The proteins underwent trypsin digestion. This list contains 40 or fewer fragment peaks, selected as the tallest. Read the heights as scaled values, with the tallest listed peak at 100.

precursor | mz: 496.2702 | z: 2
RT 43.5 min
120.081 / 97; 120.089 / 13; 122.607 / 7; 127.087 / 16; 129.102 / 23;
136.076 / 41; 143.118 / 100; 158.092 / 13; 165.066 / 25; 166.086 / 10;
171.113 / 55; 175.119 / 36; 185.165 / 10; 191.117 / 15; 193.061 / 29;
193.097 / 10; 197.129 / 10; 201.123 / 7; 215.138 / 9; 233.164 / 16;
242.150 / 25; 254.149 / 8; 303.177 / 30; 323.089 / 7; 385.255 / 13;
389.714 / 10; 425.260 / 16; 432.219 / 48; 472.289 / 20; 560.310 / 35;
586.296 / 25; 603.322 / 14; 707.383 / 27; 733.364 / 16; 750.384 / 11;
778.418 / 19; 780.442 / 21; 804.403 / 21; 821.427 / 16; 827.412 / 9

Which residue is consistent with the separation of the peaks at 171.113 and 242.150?
Between the peaks lies a gap of 71.037, matching alanine (A), for which the residue mass is 71.037.

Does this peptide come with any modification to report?
Yes. Modification(s): carbamylation on K5.

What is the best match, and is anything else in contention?
GLAFK[Carbamyl]EAGR
ID confidence: 0.90

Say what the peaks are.
  120.081 imm(F)
  143.118 a2
  158.092 y1-NH3
  171.113 b2
  175.119 y1
  242.150 b3
  303.177 y3
  432.219 y4
  586.296 y5-NH3
  603.322 y5
  733.364 y6-NH3
  750.384 y6
  804.403 y7-NH3
  821.427 y7